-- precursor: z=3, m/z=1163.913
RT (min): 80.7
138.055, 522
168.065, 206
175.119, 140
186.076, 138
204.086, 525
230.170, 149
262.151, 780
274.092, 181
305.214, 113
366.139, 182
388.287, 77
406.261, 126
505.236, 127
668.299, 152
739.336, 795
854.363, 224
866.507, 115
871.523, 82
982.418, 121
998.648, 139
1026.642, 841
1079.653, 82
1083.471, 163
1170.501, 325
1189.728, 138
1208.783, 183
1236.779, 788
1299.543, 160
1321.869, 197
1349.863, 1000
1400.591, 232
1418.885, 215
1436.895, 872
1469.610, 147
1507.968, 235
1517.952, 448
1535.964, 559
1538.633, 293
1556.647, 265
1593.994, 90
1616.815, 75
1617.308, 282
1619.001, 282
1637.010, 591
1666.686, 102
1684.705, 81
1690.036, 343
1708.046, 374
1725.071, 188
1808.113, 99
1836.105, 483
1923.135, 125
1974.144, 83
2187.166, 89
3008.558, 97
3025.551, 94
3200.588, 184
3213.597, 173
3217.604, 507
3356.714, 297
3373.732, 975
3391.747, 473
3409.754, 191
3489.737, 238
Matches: {"[TMTpro]-TTSK[TMTpro]PLISVTAQSS[Phospho]TESTQDAYQDSR": "high"}
Theoretical neutral mass: 3488.7169 Da
Bonds covered: 21 of 25
Protein: Disks large-associated protein 2 (Dlgap2, P97837)
Species: Rattus norvegicus
Measured neutral mass: 3488.717 Da
Residues the ladder does not order: T2-K4, P5-L6, Q23-D24
Fragment assignments:
m/z 175.119: y1
m/z 262.151: y2
m/z 305.214: whole tag
m/z 406.261: b1
m/z 505.236: y4
m/z 668.299: y5
m/z 739.336: y6
m/z 854.363: y7
m/z 982.418: y8
m/z 998.648: a4
m/z 1026.642: b4
m/z 1083.471: y9
m/z 1170.501: y10
m/z 1208.783: a6
m/z 1236.779: b6
m/z 1299.543: y11
m/z 1321.869: a7
m/z 1349.863: b7
m/z 1400.591: y12
m/z 1418.885: b8-H2O
m/z 1436.895: b8
m/z 1469.610: y13-H3PO4
m/z 1507.968: a9
m/z 1517.952: b9-H2O
m/z 1535.964: b9
m/z 1556.647: y14-H3PO4
m/z 1619.001: b10-H2O
m/z 1637.010: b10
m/z 1684.705: y15-H3PO4
m/z 1690.036: b11-H2O
m/z 1708.046: b11
m/z 1808.113: a12
m/z 1836.105: b12
m/z 1923.135: b13
m/z 3217.604: b25-H3PO4
m/z 3489.737: parent

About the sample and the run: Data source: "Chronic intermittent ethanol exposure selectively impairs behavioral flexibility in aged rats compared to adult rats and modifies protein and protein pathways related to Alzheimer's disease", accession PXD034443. The sample is from Rattus norvegicus. The sample: material: hippocampus; time: aged (70 weeks old at start); extract: phosphopeptide enrichment; tmt mix: ethanol gavage and water gavage rats; fraction: 4. Digestion was done with trypsin. The instrument in this experiment was Q Exactive HF.